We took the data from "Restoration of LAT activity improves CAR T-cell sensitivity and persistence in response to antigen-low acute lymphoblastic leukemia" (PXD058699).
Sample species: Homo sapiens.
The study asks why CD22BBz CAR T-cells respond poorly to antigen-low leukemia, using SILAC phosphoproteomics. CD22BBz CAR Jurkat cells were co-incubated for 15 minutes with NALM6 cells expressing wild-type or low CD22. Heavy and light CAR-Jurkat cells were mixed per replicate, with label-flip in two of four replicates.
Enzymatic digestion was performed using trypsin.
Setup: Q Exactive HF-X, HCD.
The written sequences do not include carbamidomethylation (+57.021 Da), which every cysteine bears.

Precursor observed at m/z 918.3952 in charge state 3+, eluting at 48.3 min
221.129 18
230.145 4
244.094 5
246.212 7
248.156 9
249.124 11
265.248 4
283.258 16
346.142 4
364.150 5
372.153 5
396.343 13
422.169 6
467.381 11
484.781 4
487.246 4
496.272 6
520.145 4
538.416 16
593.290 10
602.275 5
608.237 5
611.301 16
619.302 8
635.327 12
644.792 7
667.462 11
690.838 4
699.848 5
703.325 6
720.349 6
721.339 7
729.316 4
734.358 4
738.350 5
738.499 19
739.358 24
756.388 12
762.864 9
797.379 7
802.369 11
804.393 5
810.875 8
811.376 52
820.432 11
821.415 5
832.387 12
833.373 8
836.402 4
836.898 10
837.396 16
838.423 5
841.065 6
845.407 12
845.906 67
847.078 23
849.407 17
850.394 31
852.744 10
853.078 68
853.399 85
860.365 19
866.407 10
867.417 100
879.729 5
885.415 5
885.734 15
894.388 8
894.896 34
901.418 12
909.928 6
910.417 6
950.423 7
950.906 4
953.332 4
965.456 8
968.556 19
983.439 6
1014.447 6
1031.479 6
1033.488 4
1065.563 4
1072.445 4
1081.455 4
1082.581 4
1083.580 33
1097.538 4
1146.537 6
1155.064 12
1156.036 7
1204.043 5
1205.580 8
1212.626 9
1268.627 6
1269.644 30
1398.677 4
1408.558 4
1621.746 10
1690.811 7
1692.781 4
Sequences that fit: {"FTDK[+4.0251]DQQPS[+79.9663]GS[+79.9663]EGEDDDAEAALK[+4.0251]K[+4.0251]": "99%"}
Intensity explained: 45%
Bonds covered: 17 of 23
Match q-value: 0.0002
From protein: THUMP domain-containing protein 1 (THUMPD1, Q9NXG2)
Taxon: Homo sapiens
Neutral mass: 2752.164 Da
Peaks accounted for: a2+ = 221.129, int. DQ = 244.094, int. LK[+4.0251] = 246.212, int. DK[+4.0251] = 248.156, b2+ = 249.124, y2-H2O+ = 265.248, y2+ = 283.258, b3-H2O+ = 346.142, b3+ = 364.150, int. DQQ = 372.153, y3+ = 396.343, y4+ = 467.381, y9++ = 484.781, b4+ = 496.272, y5+ = 538.416, b5-H2O+ = 593.290, b5+ = 611.301, y12++ = 635.327, y6+ = 667.462, y13-H2O++ = 690.838, y13++ = 699.848, y14-H3PO4++ = 734.358, y7+ = 738.499, b6+ = 739.358, y15-H3PO4++ = 762.864, b7-H2O+ = 849.407, b7-NH3+ = 850.394, b7+ = 867.417, parent-H3PO4+++ = 885.734, y17-H3PO4++ = 894.896, y9+ = 968.556, b9-H3PO4+ = 1033.488, y10-H2O+ = 1065.563, y10+ = 1083.580, y21-H3PO4++ = 1146.537, y22-H3PO4++ = 1204.043, y11+ = 1212.626, y12+ = 1269.644, y13+ = 1398.677